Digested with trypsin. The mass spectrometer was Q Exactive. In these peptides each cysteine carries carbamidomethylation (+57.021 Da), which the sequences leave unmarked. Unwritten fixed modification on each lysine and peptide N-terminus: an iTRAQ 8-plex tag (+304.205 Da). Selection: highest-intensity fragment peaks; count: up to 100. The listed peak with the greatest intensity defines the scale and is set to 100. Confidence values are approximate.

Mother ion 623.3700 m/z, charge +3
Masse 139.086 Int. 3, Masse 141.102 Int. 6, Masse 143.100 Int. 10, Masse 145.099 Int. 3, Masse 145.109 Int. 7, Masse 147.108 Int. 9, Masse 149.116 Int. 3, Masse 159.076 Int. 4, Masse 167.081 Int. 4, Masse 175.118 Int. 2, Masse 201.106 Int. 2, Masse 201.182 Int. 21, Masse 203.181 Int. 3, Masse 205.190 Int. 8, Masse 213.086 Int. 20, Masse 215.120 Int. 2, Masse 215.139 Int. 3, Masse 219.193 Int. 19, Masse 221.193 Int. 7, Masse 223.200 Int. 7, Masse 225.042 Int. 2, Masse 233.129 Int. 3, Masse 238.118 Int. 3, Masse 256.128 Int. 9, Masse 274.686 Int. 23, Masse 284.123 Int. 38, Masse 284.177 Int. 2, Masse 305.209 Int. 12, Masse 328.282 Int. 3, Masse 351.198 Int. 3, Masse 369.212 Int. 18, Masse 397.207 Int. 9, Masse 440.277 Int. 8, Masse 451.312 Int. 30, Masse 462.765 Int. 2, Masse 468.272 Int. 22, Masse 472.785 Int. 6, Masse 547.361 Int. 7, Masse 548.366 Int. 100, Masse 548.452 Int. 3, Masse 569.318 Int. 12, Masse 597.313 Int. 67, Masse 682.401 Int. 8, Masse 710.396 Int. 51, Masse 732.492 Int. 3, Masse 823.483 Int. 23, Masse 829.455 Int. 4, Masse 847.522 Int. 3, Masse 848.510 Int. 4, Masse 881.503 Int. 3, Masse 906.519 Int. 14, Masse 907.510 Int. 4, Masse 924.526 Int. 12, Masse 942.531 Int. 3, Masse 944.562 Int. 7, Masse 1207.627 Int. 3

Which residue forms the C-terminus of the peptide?
K, lysine.

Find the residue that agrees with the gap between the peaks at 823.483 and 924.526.
The interval measures 101.043 and matches threonine (T), residue mass 101.048.

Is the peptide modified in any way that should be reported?
The answer is yes: deamidation on N7.

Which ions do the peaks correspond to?
* 213.086 = int(PN[Deamidated])
* 215.139 = int(LT)
* 274.686 = y2++
* 284.123 = int(PN[Deamidated]A)
* 305.209 = intact tag
* 397.207 = int(PN[Deamidated]AI)
* 440.277 = a1
* 451.312 = y1
* 468.272 = b1
* 472.785 = y6++
* 548.366 = y2
* 569.318 = a2
* 597.313 = b2
* 682.401 = a3
* 710.396 = b3
* 732.492 = y4
* 823.483 = b4
* 906.519 = b5-H2O
* 924.526 = b5
* 944.562 = y6

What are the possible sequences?
YEILTPN[Deamidated]AIPK
How sure: firm, 98%